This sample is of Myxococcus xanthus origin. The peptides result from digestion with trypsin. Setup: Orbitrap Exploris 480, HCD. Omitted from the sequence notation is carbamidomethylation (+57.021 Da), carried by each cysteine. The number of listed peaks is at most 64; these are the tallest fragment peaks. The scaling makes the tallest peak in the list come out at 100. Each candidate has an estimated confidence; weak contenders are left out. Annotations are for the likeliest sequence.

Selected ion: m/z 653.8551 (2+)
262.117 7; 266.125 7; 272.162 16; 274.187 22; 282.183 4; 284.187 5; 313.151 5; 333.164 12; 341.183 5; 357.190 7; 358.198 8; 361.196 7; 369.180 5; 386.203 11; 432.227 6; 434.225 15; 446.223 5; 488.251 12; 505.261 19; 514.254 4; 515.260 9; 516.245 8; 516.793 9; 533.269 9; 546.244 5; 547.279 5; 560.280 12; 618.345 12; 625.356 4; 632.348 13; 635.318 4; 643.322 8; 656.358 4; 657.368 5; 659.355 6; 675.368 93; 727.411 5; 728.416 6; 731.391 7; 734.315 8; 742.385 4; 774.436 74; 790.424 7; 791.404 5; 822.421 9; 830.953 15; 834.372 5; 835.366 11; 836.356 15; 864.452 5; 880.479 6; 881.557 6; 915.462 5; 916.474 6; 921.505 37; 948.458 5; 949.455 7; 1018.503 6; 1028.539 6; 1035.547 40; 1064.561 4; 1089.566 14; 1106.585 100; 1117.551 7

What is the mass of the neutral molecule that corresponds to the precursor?
1305.696 Da, which is the difference m/z − 1.00728 multiplied by 2.

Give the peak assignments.
434.225	y4
505.261	y5
618.345	y6
675.368	y7
774.436	y8
921.505	y9
1035.547	y10
1106.585	y11
272.162	b3
386.203	b4
533.269	b5
1089.566	y11-NH3
369.180	b4-NH3
515.260	b5-H2O
516.245	b5-NH3
262.117	NF internal
432.227	VANF internal

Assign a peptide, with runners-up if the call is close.
TVANFVGLATGEK
Confidence: firm, 99%

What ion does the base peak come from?
m/z 1106.585 is y11: the last 11 residues (ANFVGLATGEK), charge 1+.

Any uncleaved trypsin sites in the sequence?
Zero.

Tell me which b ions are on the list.
b3, b4 and b5.